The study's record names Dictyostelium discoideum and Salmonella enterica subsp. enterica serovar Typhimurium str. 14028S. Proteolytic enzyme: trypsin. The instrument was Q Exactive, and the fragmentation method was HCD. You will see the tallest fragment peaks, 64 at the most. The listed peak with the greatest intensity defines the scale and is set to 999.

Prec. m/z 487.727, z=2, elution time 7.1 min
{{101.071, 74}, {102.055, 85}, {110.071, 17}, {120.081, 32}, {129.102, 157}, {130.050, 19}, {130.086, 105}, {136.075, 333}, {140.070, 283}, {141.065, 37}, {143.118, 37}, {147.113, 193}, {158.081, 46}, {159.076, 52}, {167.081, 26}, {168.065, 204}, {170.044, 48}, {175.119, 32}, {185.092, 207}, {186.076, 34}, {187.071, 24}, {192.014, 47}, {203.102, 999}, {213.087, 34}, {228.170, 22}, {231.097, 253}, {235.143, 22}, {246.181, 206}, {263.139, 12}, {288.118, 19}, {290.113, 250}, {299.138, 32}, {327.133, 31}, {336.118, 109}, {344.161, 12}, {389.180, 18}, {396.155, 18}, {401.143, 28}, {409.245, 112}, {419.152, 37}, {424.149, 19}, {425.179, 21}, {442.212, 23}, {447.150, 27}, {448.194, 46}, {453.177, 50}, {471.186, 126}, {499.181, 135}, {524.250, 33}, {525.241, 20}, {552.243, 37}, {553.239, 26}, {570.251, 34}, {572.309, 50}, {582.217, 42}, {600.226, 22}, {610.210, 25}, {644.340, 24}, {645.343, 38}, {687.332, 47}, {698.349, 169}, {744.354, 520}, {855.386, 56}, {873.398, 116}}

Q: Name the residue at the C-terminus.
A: Lysine, i.e. K.

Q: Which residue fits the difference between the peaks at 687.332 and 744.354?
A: With a residue mass of 57.021, glycine (G) matches the gap of 57.022.

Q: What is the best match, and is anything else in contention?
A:
  TEGS[Formyl]YYVK, probability 0.90

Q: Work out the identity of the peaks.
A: {"y1+": 147.11, "y2+": 246.18, "y3+": 409.25, "y4+": 572.31, "y5+": 687.33, "y6+": 744.35, "y7+": 873.40, "b2+": 231.10, "b3+": 288.12, "y1-H2O+": 129.10, "y1-NH3+": 130.09, "y2-H2O+": 228.17, "y7-H2O+": 855.39, "b2-H2O+": 213.09, "a2+": 203.10, "internal-EG-CO": 159.08, "internal-EG": 187.07, "internal-YV-CO": 235.14, "internal-YV": 263.14, "internal-YY-CO": 299.14, "internal-YY": 327.13, "internal-GS[Formyl]Y": 336.12, "internal-GS[Formyl]YY": 499.18, "Imm-E": 102.06, "Imm-Y": 136.08}

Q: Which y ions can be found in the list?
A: y1, y2, y3, y4, y5, y6 and y7.